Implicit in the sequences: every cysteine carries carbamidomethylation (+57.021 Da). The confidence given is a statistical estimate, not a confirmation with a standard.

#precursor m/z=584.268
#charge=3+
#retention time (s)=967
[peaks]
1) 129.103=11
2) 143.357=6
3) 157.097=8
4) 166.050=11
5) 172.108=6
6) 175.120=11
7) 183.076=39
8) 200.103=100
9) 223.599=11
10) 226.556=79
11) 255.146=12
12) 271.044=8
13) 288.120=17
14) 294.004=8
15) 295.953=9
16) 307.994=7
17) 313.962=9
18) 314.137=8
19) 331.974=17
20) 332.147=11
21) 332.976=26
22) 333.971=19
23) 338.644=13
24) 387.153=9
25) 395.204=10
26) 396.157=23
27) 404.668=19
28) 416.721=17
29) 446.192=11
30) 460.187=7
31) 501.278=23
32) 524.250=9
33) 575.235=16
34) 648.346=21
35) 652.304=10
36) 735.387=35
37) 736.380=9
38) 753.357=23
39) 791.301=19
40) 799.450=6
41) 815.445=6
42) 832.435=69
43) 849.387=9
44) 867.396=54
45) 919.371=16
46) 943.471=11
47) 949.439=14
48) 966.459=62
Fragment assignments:
y1 175.12
b4++ 223.60
y2-NH3 255.15
b5++ 288.12
b3-H2O 314.14
b3 332.15
b6++ 338.64
b7-H2O++ 387.15
b7++ 396.16
y7++ 416.72
b4 446.19
b8++ 460.19
y4 501.28
b5 575.24
y5 648.35
y6 735.39
b7 791.30
y7 832.44
b8 919.37
y8-NH3 943.47
Potential peptides:
1) HGHNETDQPSFTQPR (0.99)
Modifications: none | Calculated mass: 1749.7819 Da | Bond coverage: 10 of 14 | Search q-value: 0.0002 | Order not shown by the fragments: H1-H3, T12-P14
Probable co-eluting peptide: AQVNTQEYGR, charge 2, m/z 583.28; its peaks: b2 200.10, y3 395.20, y4 524.25, y5 652.30, y6 753.36, y7 867.40

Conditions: Species sampled: Fomitopsis pinicola. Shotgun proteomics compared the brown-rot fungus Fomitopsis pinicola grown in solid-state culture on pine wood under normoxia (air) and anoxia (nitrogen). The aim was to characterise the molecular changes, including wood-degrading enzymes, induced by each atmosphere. The digestion used trypsin. The experiment used Orbitrap Exploris 480 as its mass spectrometer.